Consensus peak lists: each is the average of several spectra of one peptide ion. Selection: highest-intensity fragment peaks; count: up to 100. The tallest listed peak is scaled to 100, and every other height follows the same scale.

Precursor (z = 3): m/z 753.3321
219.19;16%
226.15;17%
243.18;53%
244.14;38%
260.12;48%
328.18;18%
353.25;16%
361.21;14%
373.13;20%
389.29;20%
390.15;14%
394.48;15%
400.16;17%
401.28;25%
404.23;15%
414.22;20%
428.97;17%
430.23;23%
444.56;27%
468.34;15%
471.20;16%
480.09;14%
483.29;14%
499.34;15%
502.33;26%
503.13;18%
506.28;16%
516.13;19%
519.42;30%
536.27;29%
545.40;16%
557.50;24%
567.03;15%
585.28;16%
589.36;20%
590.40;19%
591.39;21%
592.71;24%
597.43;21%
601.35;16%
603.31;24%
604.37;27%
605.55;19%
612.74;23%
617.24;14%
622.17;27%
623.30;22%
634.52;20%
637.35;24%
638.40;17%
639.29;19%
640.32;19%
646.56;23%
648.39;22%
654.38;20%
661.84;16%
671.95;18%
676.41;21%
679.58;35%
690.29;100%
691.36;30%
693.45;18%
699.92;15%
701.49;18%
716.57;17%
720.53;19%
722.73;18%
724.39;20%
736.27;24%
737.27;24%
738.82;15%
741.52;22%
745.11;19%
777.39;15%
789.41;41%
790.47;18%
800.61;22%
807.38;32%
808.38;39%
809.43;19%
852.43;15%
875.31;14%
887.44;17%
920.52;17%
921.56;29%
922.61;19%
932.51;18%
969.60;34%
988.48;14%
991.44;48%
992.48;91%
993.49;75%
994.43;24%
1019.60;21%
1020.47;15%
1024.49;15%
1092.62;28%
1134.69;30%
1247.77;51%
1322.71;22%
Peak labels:
226.15 b3-NH3
243.18 b3
401.28 y3
502.33 b5-NH3
516.13 y4
519.42 b5
585.28 y5-H2O
601.35 b6-NH3
603.31 y5
654.38 y12++
661.84 b13++
690.29 y6
691.36 y6 isotope
789.41 y7
790.47 y7 isotope
993.49 y9
994.43 y9 isotope
1322.71 b13
Suggested sequence: GGQLYVFADQDAGFVSSDNMH
Conf.: 0.99
PTMs: none
Theoretical neutral mass: 2256.9746 Da
Share of listed intensity explained: 24%
Source protein: Glutamine--fructose-6-phosphate aminotransferase [isomerizing] (glmS, P17169)
Taxon: Escherichia coli
Order taken from the database: G1-Q3, L4-Y5, V6-D9, Q10-A12, N19-H21

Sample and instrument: This sample is of Escherichia coli origin. Fragmentation used: HCD. Expect fragment mass errors of up to 0.5 m/z.